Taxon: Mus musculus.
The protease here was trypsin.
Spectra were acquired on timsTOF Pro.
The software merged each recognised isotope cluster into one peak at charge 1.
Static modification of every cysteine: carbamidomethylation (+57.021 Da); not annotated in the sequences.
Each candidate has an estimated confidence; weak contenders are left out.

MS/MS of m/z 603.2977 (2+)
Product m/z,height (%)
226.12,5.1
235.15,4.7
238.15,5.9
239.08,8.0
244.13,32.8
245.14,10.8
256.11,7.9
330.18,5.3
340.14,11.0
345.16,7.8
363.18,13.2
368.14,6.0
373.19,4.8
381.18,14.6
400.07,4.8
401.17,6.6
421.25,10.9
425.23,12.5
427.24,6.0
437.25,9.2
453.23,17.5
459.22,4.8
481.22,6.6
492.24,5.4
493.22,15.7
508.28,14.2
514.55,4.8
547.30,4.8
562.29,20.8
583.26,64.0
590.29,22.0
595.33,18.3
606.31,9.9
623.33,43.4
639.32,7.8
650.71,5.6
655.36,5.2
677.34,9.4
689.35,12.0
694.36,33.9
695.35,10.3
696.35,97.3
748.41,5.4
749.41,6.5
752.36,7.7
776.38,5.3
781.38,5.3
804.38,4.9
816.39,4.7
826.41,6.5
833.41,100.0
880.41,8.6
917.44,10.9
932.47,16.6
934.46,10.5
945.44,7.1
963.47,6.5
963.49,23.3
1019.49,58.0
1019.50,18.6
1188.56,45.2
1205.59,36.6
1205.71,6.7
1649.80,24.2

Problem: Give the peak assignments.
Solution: 244.13 (y_2 +PQ), 381.18 (y_3 +H), 583.26 (y_5 +AM), 696.35 (y_6 +I), 833.41 (y_7 +H), 932.47 (y_8 +V), 1019.50 (y_9 +S), 373.19 (b_3 +WSV), 623.33 (b_5 +HI), 694.36 (b_6 +A), 226.12 (y_2-H2O), 363.18 (y_3-H2O), 816.39 (y_7-NH3), 256.11 (b_2-H2O), 492.24 (b_4-H2O), 595.33 (a_5), 1205.59 (p), 340.14 (int(AMH)), 421.25 (int(VHIA)), 437.25 (int(SVHI)), 453.23 (int(HIAM))

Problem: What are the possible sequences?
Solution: WSVHIAMHPQ, 0.99

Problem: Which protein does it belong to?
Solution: Fascin (Fscn1, Q61553), residues 132 to 141.

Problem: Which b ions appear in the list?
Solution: b3, b5 and b6.

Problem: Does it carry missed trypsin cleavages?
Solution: No missed sites.